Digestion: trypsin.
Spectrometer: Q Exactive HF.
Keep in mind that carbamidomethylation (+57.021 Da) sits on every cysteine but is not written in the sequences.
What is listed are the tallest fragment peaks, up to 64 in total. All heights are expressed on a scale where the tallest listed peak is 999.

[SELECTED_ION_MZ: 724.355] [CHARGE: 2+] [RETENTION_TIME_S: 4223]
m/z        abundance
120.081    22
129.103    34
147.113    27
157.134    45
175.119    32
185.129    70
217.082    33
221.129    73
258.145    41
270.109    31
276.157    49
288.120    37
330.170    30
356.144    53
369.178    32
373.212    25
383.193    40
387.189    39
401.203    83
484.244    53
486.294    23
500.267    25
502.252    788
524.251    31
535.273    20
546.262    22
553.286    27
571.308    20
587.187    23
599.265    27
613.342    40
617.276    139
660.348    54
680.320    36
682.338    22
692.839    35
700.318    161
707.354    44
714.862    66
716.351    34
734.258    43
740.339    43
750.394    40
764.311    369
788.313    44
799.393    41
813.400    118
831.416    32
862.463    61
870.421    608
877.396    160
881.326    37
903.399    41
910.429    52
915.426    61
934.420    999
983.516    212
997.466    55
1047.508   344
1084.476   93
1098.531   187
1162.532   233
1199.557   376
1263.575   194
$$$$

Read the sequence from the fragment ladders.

Converting the precursor at m/z 724.355 (2+) to neutral mass gives 1446.695 Da.

Take water plus a proton (19.018) as the start and read the y series from the C-terminus:
y1 147.113: +128.095 = K
y2 276.157: +129.044 = E
y4 502.252: +226.095 = a gap that could be E + P
y5 617.276: +115.024 = D
y6 764.311: +147.035 = M(+15.99)
y7 877.396: +113.085 = L/I
y8 934.420: +57.024 = G
y9 1047.508: +113.088 = L/I
y10 1162.532: +115.024 = D
y11 1263.575: +101.043 = T
From the end of the y ladder to the whole peptide (MH+): 184.13 = a gap that could be A + L/I

For the b series, read from the N-terminus and start from a proton (1.007):
b2 185.129: +184.122 = a gap that could be A + L/I
b4 401.203: +216.074 = a gap that could be D + T, or E + S
b6 571.308: +170.105 = a gap that could be A + V, or G + L/I

Together the steps give <184.122>TDLGLM[Oxidation]D<226.095>EK, with each open stretch written as its mass. Mass does not tell L from I, so L stands for either.

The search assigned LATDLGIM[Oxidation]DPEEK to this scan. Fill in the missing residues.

LA accounts for the 184.122 gap (calc. 184.121).
PE accounts for the 226.095 gap (calc. 226.095).
Calculated mass 1446.691 Da; observed 1446.695 Da.

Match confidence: secure, 99%
Assigned peaks:
* 934.420 = y8
* 502.252 = y4
* 870.421 = y8-CH4SO
* 764.311 = y6
* 1047.508 = y9
* 1162.532 = y10
* 1263.575 = y11
* 1098.531 = y10-CH4SO
* 700.318 = y6-CH4SO
* 877.396 = y7
* 617.276 = y5
* 813.400 = y7-CH4SO
* 401.203 = b4
* 185.129 = b2
* 356.144 = internal-PEE
* 484.244 = y4-H2O
* 276.157 = y2
* 157.134 = a2
* 258.145 = y2-H2O
* 383.193 = b4-H2O
* 387.189 = y3-H2O
* 288.120 = internal-ATD
* 129.103 = y1-H2O
* 217.082 = internal-TD
* 270.109 = internal-ATD-H2O
* 524.251 = y9(2+)
* 599.265 = y5-H2O
* 147.113 = y1
* 571.308 = b6